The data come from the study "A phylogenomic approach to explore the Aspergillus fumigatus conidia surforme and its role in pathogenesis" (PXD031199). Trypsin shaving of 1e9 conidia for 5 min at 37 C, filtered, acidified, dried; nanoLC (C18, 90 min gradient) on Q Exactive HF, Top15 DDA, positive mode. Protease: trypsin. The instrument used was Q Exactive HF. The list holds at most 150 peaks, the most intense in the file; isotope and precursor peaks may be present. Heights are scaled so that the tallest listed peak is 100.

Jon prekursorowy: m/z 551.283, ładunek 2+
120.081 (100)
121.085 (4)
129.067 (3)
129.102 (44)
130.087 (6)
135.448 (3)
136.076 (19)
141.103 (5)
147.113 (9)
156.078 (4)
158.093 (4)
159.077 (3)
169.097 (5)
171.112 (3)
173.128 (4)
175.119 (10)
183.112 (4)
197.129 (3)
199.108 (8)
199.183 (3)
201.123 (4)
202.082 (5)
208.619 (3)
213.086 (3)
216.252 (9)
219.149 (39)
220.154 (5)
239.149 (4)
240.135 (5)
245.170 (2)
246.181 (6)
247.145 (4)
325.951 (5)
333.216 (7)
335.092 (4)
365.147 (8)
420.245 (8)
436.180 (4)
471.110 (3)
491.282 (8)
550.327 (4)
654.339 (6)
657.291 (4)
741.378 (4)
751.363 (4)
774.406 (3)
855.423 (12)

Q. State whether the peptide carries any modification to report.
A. No reportable modification.

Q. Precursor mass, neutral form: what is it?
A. The calculation (m/z − 1.00728) × 2 returns 1100.551 Da.

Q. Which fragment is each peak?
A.
147.113: y1+ +K
246.181: y2+ +V
333.216: y3+ +S
420.245: y4+ +S
491.282: y5+ +A
654.339: y6+ +Y
741.378: y7+ +S
855.423: y8+ +N
247.145: b2+ +FV
129.102: y1-H2O+
130.087: y1-NH3+
219.149: a2+
159.077: internal AS
202.082: internal NS
365.147: internal NSY
436.180: internal NSYA
120.081: immonium F
136.076: immonium Y
121.085: immonium F isotope
220.154: a2+ isotope

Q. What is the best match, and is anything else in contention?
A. FVNSYASSVK, firm

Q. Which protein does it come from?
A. Cell surface glycoprotein 1 (ALT_5444, A0AAN4TBB7, Aspergillus lentulus), residues 437 to 446 (not unique: other genes encoding it, 2).

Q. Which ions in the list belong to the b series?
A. b2.